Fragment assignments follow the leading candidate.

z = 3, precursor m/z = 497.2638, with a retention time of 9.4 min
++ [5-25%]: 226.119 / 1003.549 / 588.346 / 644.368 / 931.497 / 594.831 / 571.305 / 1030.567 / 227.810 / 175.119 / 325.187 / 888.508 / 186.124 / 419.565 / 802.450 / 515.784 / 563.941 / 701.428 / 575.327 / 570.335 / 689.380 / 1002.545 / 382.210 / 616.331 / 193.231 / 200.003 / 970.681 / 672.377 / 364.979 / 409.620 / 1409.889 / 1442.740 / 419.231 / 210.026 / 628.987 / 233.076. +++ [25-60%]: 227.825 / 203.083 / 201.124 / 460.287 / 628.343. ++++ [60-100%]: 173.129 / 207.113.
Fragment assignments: 207.113: a2; 628.343: y11(2+); 931.497: y8; 571.305: y10-NH3(2+); 1030.567: y9; 175.119: y1; 325.187: internal-PQV; 802.450: y7; 515.784: y9(2+); 575.327: y5; 419.231: y11(3+)
Possible peptides:
1. SFPQVELNTNKGR (firm)
Formula: C64H104N20O21
Precursor error: +0.7 ppm
Share of listed intensity explained: 28%
Backbone bonds with an ion: 6 of 12
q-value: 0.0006

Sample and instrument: The protein sample was treated with trypsin for digestion. Instrument | Orbitrap Exploris 240.